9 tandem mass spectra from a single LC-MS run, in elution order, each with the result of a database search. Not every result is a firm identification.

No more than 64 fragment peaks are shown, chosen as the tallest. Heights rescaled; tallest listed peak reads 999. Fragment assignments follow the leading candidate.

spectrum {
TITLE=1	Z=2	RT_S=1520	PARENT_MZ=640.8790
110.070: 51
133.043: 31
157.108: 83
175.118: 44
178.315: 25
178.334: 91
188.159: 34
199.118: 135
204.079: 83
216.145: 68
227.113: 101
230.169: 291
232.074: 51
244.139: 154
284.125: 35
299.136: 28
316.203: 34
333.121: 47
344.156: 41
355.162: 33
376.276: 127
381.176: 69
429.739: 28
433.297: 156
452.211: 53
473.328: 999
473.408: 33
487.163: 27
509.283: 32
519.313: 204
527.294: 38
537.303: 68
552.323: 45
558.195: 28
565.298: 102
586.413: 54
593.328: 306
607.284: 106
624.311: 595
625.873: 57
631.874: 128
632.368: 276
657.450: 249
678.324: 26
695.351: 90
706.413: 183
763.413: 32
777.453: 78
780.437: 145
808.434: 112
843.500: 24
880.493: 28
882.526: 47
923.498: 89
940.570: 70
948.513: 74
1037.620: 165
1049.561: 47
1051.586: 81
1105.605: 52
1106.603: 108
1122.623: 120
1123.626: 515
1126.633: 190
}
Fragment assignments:
  376.28 y1+
  473.33 y2+
  586.41 y3+
  657.45 y4+
  940.57 y7+
  1037.62 y8+
  519.31 y8++
  244.14 b2+
  509.28 b5+
  624.31 b6+
  695.35 b7+
  808.43 b8+
  227.11 b2-NH3+
  607.28 b6-NH3+
  678.32 b7-NH3+
  216.15 a2+
  780.44 a8+
  631.87 prec-H2O++
  632.37 prec-NH3++
  284.13 int(PAD)
  355.16 int(PADA)
  381.18 int(PPAD)
  452.21 int(PPADA)
  565.30 int(PPADAI)
  230.17 cleaved tag
Shortlist:
#1 RSPPADAIPK[TMT6plex] (confident)
Theoretical neutral mass: 1279.7451 Da | Matched intensity: 57% | Cleavages seen: 7 of 9 | Source protein: Regulator of chromosome condensation (RCC1, P18754) | Neutral mass: 1279.743 Da | Order not fixed by the main ion series: R1-S2, P4-A5

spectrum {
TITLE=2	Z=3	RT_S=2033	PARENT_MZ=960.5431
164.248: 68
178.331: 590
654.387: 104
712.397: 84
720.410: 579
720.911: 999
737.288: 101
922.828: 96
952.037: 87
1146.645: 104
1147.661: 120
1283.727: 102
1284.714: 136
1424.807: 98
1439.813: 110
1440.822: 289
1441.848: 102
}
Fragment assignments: none made
Shortlist: unassigned
Neutral mass: 2878.607 Da

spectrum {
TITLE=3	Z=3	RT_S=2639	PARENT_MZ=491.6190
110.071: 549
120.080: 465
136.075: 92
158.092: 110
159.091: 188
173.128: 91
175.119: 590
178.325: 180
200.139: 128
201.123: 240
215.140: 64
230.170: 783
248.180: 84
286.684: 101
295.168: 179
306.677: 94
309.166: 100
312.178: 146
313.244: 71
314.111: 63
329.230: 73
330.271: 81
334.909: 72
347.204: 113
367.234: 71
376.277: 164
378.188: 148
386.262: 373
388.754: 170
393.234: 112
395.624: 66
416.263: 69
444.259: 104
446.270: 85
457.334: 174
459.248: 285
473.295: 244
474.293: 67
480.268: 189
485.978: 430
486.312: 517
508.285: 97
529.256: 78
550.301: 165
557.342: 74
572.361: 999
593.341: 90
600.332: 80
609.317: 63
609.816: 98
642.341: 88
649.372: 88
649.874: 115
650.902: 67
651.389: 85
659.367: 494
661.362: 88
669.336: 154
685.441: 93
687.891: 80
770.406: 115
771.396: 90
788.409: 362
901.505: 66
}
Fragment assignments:
  175.12 y1+
  312.18 y2+
  459.25 y3+
  659.37 y5+
  788.41 y6+
  457.33 b2+
  572.36 b3+
  286.68 b3++
  685.44 b4+
  901.51 b6+
  649.87 b9++
  158.09 y1-NH3+
  642.34 y5-NH3+
  770.41 y6-H2O+
  173.13 int(SL-CO)
  201.12 int(SL)
  473.30 int(K[TMT6plex]D)
  110.07 imm. H
  120.08 imm. F
  230.17 cleaved tag
Shortlist:
#1 VK[TMT6plex]DLESLFHR (confident)
Theoretical neutral mass: 1471.8350 Da | Matched intensity: 52% | Cleavages seen: 8 of 9 | Source protein: Lamin-B2 (LMNB2, Q03252) | Neutral mass: 1471.835 Da | Order not fixed by the main ion series: V1-K2

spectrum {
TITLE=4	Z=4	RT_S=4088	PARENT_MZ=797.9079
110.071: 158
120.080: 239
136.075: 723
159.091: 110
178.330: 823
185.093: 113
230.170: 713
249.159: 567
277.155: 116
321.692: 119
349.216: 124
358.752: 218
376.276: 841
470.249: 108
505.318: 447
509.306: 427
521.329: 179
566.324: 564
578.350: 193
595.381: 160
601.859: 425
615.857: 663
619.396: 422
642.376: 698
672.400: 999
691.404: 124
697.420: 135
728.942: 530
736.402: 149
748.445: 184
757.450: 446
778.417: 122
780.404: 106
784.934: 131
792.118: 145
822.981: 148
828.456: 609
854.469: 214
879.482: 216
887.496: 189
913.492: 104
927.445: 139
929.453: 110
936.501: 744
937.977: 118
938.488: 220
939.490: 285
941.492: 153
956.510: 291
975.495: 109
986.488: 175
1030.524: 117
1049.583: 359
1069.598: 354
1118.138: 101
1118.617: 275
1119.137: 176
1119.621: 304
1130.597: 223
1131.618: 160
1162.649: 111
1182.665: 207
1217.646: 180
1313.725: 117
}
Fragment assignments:
  376.28 y1+
  505.32 y2+
  642.38 y3+
  321.69 y3++
  828.46 y4+
  956.51 y5+
  1069.60 y6+
  1313.73 y8+
  736.40 y10++
  937.98 y14++
  986.49 y15++
  277.16 b2+
  1130.60 b7+
  1217.65 b8+
  939.49 y5-NH3+
  470.25 y5-NH3++
  929.45 b15-H2O++
  249.16 a2+
  578.35 int(YK[TMT6plex]G)
  110.07 imm. H
  120.08 imm. F
  136.08 imm. Y
  159.09 imm. W
  230.17 cleaved tag
Shortlist:
#1 YIYK[TMT6plex]GFESPSDNSSAMLLQWHEK[TMT6plex] (confident)
Theoretical neutral mass: 3187.6054 Da | Matched intensity: 41% | Cleavages seen: 12 of 22 | Source protein: Actin-related protein 2/3 complex subunit 5 (ARPC5, O15511) | Neutral mass: 3187.602 Da | Order not fixed by the main ion series: Y1-I2, Y3-E7, S10-S13, S14-A15, M16-L17

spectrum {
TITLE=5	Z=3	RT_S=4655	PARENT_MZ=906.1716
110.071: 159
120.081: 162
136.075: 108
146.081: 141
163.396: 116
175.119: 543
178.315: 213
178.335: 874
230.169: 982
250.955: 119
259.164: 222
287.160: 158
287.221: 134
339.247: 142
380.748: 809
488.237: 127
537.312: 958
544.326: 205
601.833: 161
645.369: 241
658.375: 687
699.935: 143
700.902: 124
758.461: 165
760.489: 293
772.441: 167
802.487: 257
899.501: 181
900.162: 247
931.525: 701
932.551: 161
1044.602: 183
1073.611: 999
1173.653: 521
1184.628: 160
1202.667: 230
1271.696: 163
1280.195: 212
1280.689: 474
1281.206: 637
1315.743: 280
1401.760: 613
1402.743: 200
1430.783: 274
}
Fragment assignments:
  175.12 y1+
  760.49 y4+
  380.75 y4++
  1073.61 y7+
  537.31 y7++
  1202.67 y8+
  601.83 y8++
  1315.74 y9+
  658.38 y9++
  1430.78 y10+
  772.44 y11++
  802.49 b5+
  931.53 b6+
  1044.60 b7+
  1173.65 b8+
  1401.76 b10+
  1271.70 b18++
  900.16 prec-H2O+++
  488.24 int(TGK[Lactyl]E)
  899.50 int(PTDK[TMT6plex]VE)
  230.17 cleaved tag
Shortlist:
#1 [TMT6plex]-TLTGK[Lactyl]EIEIDIEPTDK[TMT6plex]VER (leaning)
Neutral mass: 2715.493 Da

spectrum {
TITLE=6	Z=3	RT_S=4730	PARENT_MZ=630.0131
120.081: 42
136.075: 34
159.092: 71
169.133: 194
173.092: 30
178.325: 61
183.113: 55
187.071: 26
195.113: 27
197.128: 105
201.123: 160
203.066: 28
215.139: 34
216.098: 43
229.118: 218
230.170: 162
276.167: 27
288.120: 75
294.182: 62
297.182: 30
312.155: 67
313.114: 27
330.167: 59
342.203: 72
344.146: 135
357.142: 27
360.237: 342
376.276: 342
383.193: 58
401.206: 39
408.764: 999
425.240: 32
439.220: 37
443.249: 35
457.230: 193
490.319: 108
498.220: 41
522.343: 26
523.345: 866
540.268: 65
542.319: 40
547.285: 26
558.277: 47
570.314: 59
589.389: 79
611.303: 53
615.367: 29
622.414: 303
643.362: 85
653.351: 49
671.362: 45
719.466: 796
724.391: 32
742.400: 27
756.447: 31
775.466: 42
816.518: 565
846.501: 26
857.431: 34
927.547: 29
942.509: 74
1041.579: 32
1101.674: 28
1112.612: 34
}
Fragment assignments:
  376.28 y1+
  523.35 y2+
  622.41 y3+
  719.47 y4+
  360.24 y4++
  816.52 y5+
  408.76 y5++
  229.12 b2+
  342.20 b3+
  457.23 b4+
  570.31 b5+
  671.36 b6+
  742.40 b7+
  857.43 b8+
  927.55 y6-NH3+
  439.22 b4-H2O+
  653.35 b6-H2O+
  724.39 b7-H2O+
  201.12 a2+
  542.32 a5+
  643.36 a6+
  169.13 int(PV-CO)
  173.09 int(TA)
  187.07 int(AD)
  195.11 int(PP)
  197.13 int(PV)
  203.07 int(DS)
  215.14 int(LT)
  216.10 int(SQ)
  288.12 int(TAD)
  294.18 int(PPV)
  312.16 int(DLT-H2O)
  330.17 int(DLT)
  344.15 int(DLD)
  401.21 int(DLTA)
  443.25 int(LDLT)
  120.08 imm. F
  230.17 cleaved tag
Shortlist:
#1 LDLDLTADSQPPVFK[TMT6plex] (confident)
Theoretical neutral mass: 1887.0192 Da | Matched intensity: 85% | Cleavages seen: 12 of 14 | Source protein: Transcription intermediary factor 1-beta (TRIM28, Q13263) | Neutral mass: 1887.017 Da | Order not fixed by the main ion series: L1-D2, S9-Q10

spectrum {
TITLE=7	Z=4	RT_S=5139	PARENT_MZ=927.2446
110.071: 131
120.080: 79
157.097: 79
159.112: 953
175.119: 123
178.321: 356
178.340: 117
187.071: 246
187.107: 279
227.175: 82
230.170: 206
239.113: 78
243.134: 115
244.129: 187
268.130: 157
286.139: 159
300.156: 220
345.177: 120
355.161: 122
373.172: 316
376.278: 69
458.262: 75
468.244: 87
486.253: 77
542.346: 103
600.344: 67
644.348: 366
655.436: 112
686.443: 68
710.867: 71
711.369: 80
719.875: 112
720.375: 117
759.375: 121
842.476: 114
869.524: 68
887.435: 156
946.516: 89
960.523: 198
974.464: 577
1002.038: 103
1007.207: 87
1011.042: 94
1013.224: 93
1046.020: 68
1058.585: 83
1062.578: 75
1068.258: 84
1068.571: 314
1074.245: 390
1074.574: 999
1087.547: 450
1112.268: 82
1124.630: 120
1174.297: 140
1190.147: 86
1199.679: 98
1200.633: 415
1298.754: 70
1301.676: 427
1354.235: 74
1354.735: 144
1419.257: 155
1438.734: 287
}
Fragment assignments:
  175.12 y1+
  644.35 y6+
  759.38 y7+
  887.44 y8+
  974.46 y9+
  1087.55 y10+
  1200.63 y11+
  1301.68 y12+
  1438.73 y13+
  719.88 y13++
  1190.15 y19++
  1354.24 y22++
  1074.25 y27+++
  187.11 b2+
  244.13 b3+
  373.17 b4+
  486.25 b5+
  710.87 y13-H2O++
  355.16 b4-H2O+
  468.24 b5-H2O+
  159.11 a2+
  345.18 a4+
  458.26 a5+
  157.10 int(VG)
  187.07 int(GE)
  227.18 int(LL)
  239.11 int(HT)
  243.13 int(EL)
  268.13 int(VGE-H2O)
  286.14 int(VGE)
  300.16 int(GEL)
  686.44 int(SLQK[TMT6plex])
  110.07 imm. H
  230.17 cleaved tag
  711.37 y13-H2O++ isotope
  720.38 y13++ isotope
  1074.57 y27+++ isotope
  1354.74 y22++ isotope
Shortlist:
#1 SVGELPSTVESLQK[TMT6plex]VQEQVHTLLSQDQAQAAR (fairly confident)
Theoretical neutral mass: 3704.9536 Da | Matched intensity: 74% | Cleavages seen: 15 of 31 | Source protein: Cytoskeleton-associated protein 4 (CKAP4, Q07065) | Neutral mass: 3704.949 Da | Order not fixed by the main ion series: S1-V2, P6-E10, S11-Q13, K14-V19, Q27-A31

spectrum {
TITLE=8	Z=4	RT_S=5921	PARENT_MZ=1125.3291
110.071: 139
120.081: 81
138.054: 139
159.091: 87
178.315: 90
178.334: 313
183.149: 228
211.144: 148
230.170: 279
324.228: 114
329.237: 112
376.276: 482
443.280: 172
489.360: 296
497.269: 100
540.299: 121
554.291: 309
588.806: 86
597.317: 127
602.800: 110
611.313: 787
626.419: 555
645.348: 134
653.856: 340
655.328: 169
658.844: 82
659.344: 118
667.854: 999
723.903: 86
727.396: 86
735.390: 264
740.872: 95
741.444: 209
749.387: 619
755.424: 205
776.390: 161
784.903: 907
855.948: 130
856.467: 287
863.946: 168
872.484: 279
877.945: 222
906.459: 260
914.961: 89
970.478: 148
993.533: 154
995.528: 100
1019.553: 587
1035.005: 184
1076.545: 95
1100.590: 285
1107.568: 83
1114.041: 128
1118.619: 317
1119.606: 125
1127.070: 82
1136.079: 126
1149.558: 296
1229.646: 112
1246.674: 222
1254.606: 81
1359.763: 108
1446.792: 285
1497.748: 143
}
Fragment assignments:
  376.28 y1+
  489.36 y2+
  626.42 y3+
  741.44 y4+
  872.48 y5+
  1019.55 y6+
  1118.62 y7+
  1246.67 y8+
  1359.76 y9+
  1446.79 y10+
  723.90 y10++
  995.53 y15++
  1100.59 y17++
  329.24 b1+
  443.28 b2+
  755.42 b5+
  856.47 b6+
  993.53 b7+
  497.27 b7++
  1107.57 b8+
  554.29 b8++
  611.31 b9++
  667.85 b10++
  1497.75 b11+
  749.39 b11++
  784.90 b12++
  877.95 b13++
  906.46 b14++
  970.48 b15++
  1035.01 b16++
  1114.04 b18++
  1149.56 b19++
  1229.65 y8-NH3+
  602.80 b9-NH3++
  658.84 b10-H2O++
  659.34 b10-NH3++
  740.87 b11-NH3++
  776.39 b12-NH3++
  183.15 int(PI-CO)
  211.14 int(PI)
  324.23 int(PIL)
  540.30 int(PILTD)
  655.33 int(PILTDD)
  110.07 imm. H
  120.08 imm. F
  159.09 imm. W
  230.17 cleaved tag
Shortlist:
#1 [TMT6plex]-VNPSQTHNNLYAWGQETGAPILTDDVSLQVFMDHLK[TMT6plex] with an M+1 precursor (confident)
Theoretical neutral mass: 4496.2840 Da | Matched intensity: 83% | Cleavages seen: 27 of 35 | Source protein: Protein transport protein Sec23B (SEC23B, Q15437) | Neutral mass: 4497.287 Da (M+1 peak) | Order not fixed by the main ion series: P3-Q5, T17-G18, P20-I21, L22-V26

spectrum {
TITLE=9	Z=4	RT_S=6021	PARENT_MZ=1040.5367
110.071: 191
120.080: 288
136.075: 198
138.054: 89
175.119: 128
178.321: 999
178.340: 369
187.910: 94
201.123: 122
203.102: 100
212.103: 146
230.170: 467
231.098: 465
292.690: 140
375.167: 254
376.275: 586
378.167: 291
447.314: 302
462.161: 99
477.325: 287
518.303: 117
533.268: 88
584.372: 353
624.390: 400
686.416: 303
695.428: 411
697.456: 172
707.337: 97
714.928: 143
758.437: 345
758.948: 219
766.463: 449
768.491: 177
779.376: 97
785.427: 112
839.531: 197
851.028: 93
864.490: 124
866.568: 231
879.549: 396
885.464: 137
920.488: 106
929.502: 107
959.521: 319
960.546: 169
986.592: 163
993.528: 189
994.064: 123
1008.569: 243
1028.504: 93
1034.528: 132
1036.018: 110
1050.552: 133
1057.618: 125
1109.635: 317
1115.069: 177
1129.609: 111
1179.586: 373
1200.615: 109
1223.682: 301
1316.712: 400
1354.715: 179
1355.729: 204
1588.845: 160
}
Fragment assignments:
  376.28 y1+
  447.31 y2+
  584.37 y3+
  292.69 y3++
  697.46 y4+
  768.49 y5+
  839.53 y6+
  986.59 y7+
  686.42 b8++
  714.93 b9++
  758.44 b10++
  864.49 b12++
  993.53 b14++
  1050.55 b15++
  1115.07 b16++
  1179.59 b17++
  920.49 b13-NH3++
  1036.02 prec-NH3++++
  110.07 imm. H
  120.08 imm. F
  230.17 cleaved tag
Shortlist:
#1 [TMT6plex]-EVDLQSLK[TMT6plex]GSPDEENEEIEDLSDAAFAALHAK[TMT6plex] with an M+1 precursor (confident)
Theoretical neutral mass: 4157.1261 Da | Matched intensity: 34% | Cleavages seen: 15 of 31 | Source protein: KAT8 regulatory NSL complex subunit 1 (KANSL1, Q7Z3B3) | Neutral mass: 4158.118 Da (M+1 peak) | Order not fixed by the main ion series: E1-K8, P11-D12, I18-A25

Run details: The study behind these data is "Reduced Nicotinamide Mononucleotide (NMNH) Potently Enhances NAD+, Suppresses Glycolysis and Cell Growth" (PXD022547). Species: Homo sapiens. Sample conditions: material: cultured cells. The protease here was trypsin. The instrument was Orbitrap Fusion Lumos, and the fragmentation method was HCD.